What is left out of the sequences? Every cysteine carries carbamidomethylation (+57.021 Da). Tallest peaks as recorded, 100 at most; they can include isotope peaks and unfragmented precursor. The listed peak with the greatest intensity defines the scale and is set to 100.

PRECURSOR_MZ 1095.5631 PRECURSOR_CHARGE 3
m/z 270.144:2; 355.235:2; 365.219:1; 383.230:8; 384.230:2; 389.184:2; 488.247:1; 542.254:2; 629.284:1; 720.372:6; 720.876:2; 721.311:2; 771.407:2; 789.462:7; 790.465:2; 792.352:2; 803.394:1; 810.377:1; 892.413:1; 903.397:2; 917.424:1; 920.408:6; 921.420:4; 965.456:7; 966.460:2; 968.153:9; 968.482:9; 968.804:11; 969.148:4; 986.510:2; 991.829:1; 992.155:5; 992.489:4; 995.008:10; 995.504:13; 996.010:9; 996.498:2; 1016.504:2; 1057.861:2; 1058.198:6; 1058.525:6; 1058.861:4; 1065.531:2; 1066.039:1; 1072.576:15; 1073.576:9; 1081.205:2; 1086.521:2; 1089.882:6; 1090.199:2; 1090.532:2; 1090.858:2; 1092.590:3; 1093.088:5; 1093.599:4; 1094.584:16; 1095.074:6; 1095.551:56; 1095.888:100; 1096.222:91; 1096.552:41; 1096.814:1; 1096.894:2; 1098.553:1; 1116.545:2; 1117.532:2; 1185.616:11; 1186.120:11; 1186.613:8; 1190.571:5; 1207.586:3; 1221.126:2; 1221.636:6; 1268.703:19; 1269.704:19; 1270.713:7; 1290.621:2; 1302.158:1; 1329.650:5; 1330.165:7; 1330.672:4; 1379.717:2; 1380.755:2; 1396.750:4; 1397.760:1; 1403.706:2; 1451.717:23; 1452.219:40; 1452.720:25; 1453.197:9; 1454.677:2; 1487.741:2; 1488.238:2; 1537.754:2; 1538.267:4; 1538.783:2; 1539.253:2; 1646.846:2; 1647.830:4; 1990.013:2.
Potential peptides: {"LPTAPFGCAPGTSFLQVTPPTSQNTTARNPR": 0.60, "anything else": 0.40}
Interpreted peaks:
mz,ion
1095.888,parent+++ isotope
1096.222,parent+++ 2nd isotope
1095.551,parent+++
1096.552,parent+++ 3rd isotope
1452.219,y27++ isotope
1452.720,y27++ 2nd isotope
1451.717,y27++
1186.120,y22++ isotope
1185.616,y22++
383.230,b4
1186.613,y22++ 2nd isotope
1221.636,y23++ isotope
720.372,y13++
1089.882,parent-NH3+++
1329.650,y25++
1538.267,y29++ isotope
355.235,a4
1221.126,y23++
1537.754,y29++
720.876,y13++ isotope
384.230,b4 isotope
270.144,int(PTA)
1057.861,y30+++
991.829,y28+++
365.219,b4-H2O
629.284,int(PTSQNT)

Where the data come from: Source species: Homo sapiens. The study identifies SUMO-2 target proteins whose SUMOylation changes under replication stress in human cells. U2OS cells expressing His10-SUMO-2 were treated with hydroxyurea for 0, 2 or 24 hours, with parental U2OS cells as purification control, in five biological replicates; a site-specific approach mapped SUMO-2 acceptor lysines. Peptides were produced with trypsin as the protease. Fragmented using HCD.